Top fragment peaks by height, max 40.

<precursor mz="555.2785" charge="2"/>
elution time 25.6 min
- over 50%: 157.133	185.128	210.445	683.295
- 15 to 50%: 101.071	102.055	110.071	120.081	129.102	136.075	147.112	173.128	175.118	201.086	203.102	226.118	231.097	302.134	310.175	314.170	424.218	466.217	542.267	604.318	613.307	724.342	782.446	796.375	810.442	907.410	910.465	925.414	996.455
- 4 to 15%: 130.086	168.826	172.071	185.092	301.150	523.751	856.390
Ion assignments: 102.055 [imm. E], 129.102 [y1-H2O], 130.086 [y1-NH3], 136.075 [imm. Y], 147.112 [y1], 157.133 [a2], 185.128 [b2], 201.086 [internal AE], 310.175 [y2], 314.170 [b3], 424.218 [y3], 683.295 [y6], 796.375 [y7], 907.410 [y8-H2O], 925.414 [y8], 996.455 [y9]
Best candidate: LAELGSDNYK
Reliability: very high
Formula: C48H76N12O18
Calculated mass: 1108.5401 Da
Bond coverage: 7 of 9
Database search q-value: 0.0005
Stretches of unproven order: G5-D7

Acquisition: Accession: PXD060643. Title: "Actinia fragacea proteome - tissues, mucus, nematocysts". The biological source of the sample is Actinia fragacea. Proteome survey of the sea anemone Actinia fragacea, comparing the venomous nematocyst extract with four tissues (acrorhagi, tentacles, mesenteric filaments, column) and mucus secretion. Nematocysts were isolated from pooled tentacles of specimen batches, and tissues and mucus were dissected from three specimens, to catalogue toxins, antimicrobial peptides and other bioactive proteins. Experimental condition: extract: SDT buffer protein extract, trypsin digest. Proteins were proteolysed with trypsin. Recorded on Q Exactive HF.